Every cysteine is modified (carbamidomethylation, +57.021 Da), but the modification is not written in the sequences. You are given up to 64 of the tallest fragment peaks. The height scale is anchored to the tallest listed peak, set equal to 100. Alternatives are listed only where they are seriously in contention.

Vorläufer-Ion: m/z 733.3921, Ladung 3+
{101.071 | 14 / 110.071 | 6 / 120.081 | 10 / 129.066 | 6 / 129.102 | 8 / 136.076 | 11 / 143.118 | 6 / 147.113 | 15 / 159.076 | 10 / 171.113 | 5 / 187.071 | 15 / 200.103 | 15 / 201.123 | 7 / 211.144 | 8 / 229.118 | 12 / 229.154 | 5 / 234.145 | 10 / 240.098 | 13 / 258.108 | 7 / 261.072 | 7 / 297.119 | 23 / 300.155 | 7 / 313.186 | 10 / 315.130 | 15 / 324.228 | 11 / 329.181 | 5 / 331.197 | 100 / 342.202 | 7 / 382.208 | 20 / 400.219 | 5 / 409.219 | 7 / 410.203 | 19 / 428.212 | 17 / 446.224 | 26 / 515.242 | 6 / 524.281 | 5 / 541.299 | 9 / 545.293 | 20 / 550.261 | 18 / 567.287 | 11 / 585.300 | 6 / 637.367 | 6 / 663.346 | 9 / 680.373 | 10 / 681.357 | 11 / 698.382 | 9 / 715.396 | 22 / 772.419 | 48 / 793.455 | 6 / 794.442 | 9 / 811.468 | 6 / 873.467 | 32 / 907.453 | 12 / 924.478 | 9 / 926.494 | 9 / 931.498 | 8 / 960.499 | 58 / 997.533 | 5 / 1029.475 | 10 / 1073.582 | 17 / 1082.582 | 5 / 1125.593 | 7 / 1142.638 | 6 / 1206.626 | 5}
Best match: EQGLR[Deamidated]LLDAQLSTGGIVDPSK - secure, 99%
Calculated mass: 2197.1590 Da
Species: Homo sapiens
Residues the ladder does not order: E1-Q2, G15-I16
What each peak is:
{101.071 | 14 Imm-Q / 110.071 | 6 unknown / 120.081 | 10 unknown / 129.066 | 6 unknown / 129.102 | 8 y1-H2O / 136.076 | 11 unknown / 143.118 | 6 int GL-CO / 147.113 | 15 y1 / 159.076 | 10 int TG / 171.113 | 5 int GL / 187.071 | 15 int DA / 200.103 | 15 int AQ / 201.123 | 7 int LS / 211.144 | 8 unknown / 229.118 | 12 int LD / 229.154 | 5 unknown / 234.145 | 10 y2 / 240.098 | 13 b2-H2O / 258.108 | 7 b2 / 261.072 | 7 unknown / 297.119 | 23 b3-H2O / 300.155 | 7 int LDA / 313.186 | 10 y3-H2O / 315.130 | 15 b3 / 324.228 | 11 unknown / 329.181 | 5 int QLS / 331.197 | 100 y3 / 342.202 | 7 int LLD / 382.208 | 20 unknown / 400.219 | 5 a4 / 409.219 | 7 unknown / 410.203 | 19 b4-H2O / 428.212 | 17 b4 / 446.224 | 26 y4 / 515.242 | 6 unknown / 524.281 | 5 unknown / 541.299 | 9 unknown / 545.293 | 20 y5 / 550.261 | 18 unknown / 567.287 | 11 b5-H2O / 585.300 | 6 b5 / 637.367 | 6 unknown / 663.346 | 9 unknown / 680.373 | 10 b6-H2O / 681.357 | 11 b6-NH3 / 698.382 | 9 b6 / 715.396 | 22 y7 / 772.419 | 48 y8 / 793.455 | 6 b7-H2O / 794.442 | 9 b7-NH3 / 811.468 | 6 b7 / 873.467 | 32 y9 / 907.453 | 12 unknown / 924.478 | 9 unknown / 926.494 | 9 b8 / 931.498 | 8 unknown / 960.499 | 58 y10 / 997.533 | 5 b9 / 1029.475 | 10 unknown / 1073.582 | 17 y11 / 1082.582 | 5 unknown / 1125.593 | 7 b10 / 1142.638 | 6 unknown / 1206.626 | 5 unknown}

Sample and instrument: This one is from Homo sapiens. Recorded for this sample: material: saliva; clinical group: healthy; fraction: 7. Peptides were generated by digestion with trypsin. Fragmentation: HCD.